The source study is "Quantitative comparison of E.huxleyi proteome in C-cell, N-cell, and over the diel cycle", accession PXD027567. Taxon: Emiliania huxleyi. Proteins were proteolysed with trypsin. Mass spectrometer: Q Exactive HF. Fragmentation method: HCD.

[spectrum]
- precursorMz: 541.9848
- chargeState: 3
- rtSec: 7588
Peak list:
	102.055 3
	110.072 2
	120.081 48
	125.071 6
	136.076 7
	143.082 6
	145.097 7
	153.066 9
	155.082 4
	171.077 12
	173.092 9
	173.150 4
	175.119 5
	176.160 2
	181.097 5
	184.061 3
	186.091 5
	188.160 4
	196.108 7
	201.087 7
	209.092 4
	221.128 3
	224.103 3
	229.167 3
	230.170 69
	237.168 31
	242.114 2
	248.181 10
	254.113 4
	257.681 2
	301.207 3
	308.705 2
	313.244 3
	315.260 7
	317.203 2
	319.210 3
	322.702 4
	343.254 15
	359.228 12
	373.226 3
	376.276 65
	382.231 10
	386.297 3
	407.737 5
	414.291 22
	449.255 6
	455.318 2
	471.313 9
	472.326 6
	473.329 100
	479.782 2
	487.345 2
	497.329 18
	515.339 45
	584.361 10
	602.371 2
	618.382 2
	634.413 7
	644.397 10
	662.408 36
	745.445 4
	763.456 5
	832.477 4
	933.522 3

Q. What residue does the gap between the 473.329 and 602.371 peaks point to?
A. Peak-to-peak difference 129.042; matches glutamate (E), residue mass 129.043.

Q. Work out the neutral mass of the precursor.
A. 1622.933 Da, from (m/z − 1.00728) × 3.

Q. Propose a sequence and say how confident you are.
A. [TMT6plex]-LATFTSTAEPK[TMT6plex], 99%

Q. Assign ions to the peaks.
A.
102.055 immonium E
120.081 immonium F
145.097 AT-CO internal
155.082 AT-H2O internal
173.092 AT internal
201.087 AE internal
230.170 tag ion
237.168 y2^2
315.260 a1
343.254 b1
376.276 y1
386.297 a2
414.291 b2
455.318 y2-H2O
473.329 y2
487.345 a3
497.329 b3-H2O
515.339 b3
584.361 y3-H2O
602.371 y3
634.413 a4
644.397 b4-H2O
662.408 b4
745.445 b5-H2O
763.456 b5
832.477 b6-H2O
933.522 b7-H2O